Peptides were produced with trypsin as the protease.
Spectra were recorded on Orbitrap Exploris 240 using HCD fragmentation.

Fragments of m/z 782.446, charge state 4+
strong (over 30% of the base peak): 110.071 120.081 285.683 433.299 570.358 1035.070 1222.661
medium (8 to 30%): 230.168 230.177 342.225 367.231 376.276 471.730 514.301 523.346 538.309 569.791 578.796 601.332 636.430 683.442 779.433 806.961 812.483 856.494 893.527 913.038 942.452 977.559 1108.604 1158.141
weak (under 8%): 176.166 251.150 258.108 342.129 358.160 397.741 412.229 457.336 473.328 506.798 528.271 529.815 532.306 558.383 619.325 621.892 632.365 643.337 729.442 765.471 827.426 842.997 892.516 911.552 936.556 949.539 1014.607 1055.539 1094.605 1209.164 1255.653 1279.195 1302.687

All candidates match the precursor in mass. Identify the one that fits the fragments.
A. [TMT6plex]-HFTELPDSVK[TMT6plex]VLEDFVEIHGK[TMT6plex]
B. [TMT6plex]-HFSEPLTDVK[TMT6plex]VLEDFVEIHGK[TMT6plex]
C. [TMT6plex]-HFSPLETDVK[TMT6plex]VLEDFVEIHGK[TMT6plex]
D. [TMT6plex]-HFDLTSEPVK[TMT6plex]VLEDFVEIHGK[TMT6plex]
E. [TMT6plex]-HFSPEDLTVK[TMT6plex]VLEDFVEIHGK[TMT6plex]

E.

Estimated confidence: 0.90
What each peak is:
mz,ion
433.30,y2
570.36,y3
110.07,Imm-H
285.68,y3 2+
1035.07,b14 2+
120.08,Imm-F
1222.66,b17 2+
601.33,b3
471.73,b6 2+
1108.60,b15 2+
376.28,y1
812.48,y5
942.45,b6
683.44,y4
806.96,b10 2+
230.17,whole tag
569.79,b8-H2O 2+
367.23,b1
538.31,b10 3+
1158.14,b16 2+
856.49,b11 2+
514.30,b2
342.23,y4 2+
578.80,b8 2+
977.56,b13 2+
913.04,b12 2+
342.13,int PED
528.27,b7 2+
397.74,y5-H2O 2+
558.38,int TVK[TMT6plex]
911.55,y6
457.34,int VK[TMT6plex]
632.37,y18 4+
1055.54,b7
251.15,int IH
1302.69,y9
643.34,y9-NH3 2+
358.16,int EDL
1279.20,b18 2+
827.43,b5
619.33,b9-H2O 2+
936.56,y12 2+
1255.65,b9
529.82,y7 2+